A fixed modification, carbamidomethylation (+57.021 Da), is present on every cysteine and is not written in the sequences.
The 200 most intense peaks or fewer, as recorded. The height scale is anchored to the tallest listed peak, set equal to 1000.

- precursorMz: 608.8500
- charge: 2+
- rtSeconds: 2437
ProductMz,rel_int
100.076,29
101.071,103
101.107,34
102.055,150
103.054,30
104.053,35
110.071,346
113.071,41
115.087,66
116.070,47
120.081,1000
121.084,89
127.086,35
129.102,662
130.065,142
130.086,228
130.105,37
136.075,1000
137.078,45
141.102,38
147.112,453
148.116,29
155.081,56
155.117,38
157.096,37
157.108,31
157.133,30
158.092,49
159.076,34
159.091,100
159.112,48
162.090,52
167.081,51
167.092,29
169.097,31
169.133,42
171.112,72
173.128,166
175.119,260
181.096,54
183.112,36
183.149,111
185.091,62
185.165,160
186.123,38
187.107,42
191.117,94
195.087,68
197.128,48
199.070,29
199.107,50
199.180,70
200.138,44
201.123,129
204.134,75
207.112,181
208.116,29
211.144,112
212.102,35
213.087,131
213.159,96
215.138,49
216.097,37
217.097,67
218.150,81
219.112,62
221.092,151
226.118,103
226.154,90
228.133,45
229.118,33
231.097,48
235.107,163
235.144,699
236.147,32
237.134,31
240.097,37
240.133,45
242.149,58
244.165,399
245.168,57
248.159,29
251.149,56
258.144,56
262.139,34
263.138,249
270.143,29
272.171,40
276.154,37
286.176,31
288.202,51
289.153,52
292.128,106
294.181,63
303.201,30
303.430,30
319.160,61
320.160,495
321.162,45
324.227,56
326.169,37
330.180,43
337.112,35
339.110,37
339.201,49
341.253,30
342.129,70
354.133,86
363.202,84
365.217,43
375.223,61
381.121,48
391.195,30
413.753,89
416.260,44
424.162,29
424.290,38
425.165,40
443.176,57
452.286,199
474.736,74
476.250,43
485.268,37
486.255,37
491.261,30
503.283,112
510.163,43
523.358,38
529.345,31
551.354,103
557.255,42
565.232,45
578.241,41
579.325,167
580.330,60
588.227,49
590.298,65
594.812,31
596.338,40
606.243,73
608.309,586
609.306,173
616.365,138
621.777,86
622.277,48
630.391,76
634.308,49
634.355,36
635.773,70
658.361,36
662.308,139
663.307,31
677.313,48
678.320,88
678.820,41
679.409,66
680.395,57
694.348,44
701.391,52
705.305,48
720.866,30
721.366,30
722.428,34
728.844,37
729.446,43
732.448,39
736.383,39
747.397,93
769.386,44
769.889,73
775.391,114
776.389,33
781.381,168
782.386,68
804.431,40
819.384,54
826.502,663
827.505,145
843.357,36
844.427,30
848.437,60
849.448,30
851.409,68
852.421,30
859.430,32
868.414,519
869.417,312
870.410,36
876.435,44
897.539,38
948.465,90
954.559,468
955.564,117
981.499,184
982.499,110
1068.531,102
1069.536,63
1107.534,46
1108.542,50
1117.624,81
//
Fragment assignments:
mz,ion
101.071,Imm-Q
101.107,Imm-K
102.055,Imm-E
129.102,y1-H2O+
130.086,y1-NH3+
130.105,y1-H2O+ iso1
136.075,Imm-Y
137.078,Imm-Y iso1
147.112,y1+
148.116,y1+ iso1
226.118,internal-GAP
235.144,a2+
236.147,a2+ iso1
258.144,y2-H2O+
263.138,b2+
276.154,y2+
292.128,internal-YGA
320.160,b3+
321.162,b3+ iso1
324.227,internal-PLL
339.201,internal-GAPL
363.202,a4+
375.223,y3+
391.195,b4+
413.753,y7++
452.286,internal-PLLQ
485.268,y4-H2O+
486.255,y4-NH3+
503.283,y4+
551.354,internal-PLLQV
616.365,y5+
680.395,internal-PLLQVE
729.446,y6+
826.502,y7+
827.505,y7+ iso1
897.539,y8+
954.559,y9+
955.564,y9+ iso1
1117.624,y10+
Matches:
* VYGAPLLQVEK 0.99
Modified residues: none
Formula: C57H93N13O16
Theoretical neutral mass: 1215.6863 Da
Precursor mass error: -0.7 ppm
Matched intensity: 36%
Precursor neutral mass: 1215.685 Da
Residues whose order the peaks leave open: none

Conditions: Protein digestion was performed with trypsin. Instrument: Q Exactive HF-X.